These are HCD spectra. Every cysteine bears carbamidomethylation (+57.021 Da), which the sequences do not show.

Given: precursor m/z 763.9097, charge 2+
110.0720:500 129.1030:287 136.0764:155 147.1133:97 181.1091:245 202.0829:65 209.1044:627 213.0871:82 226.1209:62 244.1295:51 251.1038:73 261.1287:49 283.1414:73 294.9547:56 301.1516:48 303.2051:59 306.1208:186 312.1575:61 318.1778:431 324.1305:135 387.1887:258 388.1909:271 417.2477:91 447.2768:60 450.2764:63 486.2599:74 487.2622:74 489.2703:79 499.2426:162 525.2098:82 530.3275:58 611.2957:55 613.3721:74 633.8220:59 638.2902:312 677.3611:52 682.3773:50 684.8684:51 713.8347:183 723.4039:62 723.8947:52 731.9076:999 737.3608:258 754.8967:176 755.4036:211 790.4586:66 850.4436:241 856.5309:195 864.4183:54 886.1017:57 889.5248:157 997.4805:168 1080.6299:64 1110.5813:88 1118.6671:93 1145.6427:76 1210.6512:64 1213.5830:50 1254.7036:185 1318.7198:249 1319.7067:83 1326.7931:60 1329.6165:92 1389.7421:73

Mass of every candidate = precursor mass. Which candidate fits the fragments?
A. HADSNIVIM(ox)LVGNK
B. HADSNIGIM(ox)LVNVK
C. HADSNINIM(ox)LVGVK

Choose A, HADSNIVIM(ox)LVGNK.

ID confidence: 99%
Fragment ions:
110.0720  immonium H
129.1030  y1-H2O
147.1133  y1
181.1091  a2
202.0829  int SN
209.1044  b2
244.1295  y2-NH3
261.1287  int IM(ox)
301.1516  y3-NH3
306.1208  b3-H2O
318.1778  y3
324.1305  b3
417.2477  y4
499.2426  b9^2
525.2098  b5
530.3275  y5
613.3721  y6-CH4SO
633.8220  b12^2
638.2902  b6
677.3611  y6
731.9076  prec-CH4SO^2
737.3608  b7
754.8967  prec-H2O^2
755.4036  prec-NH3^2
790.4586  y7
850.4436  b8
889.5248  y8
997.4805  b9
1110.5813  b10
1145.6427  b11-CH4SO
1254.7036  y12-CH4SO
1318.7198  y12
1389.7421  y13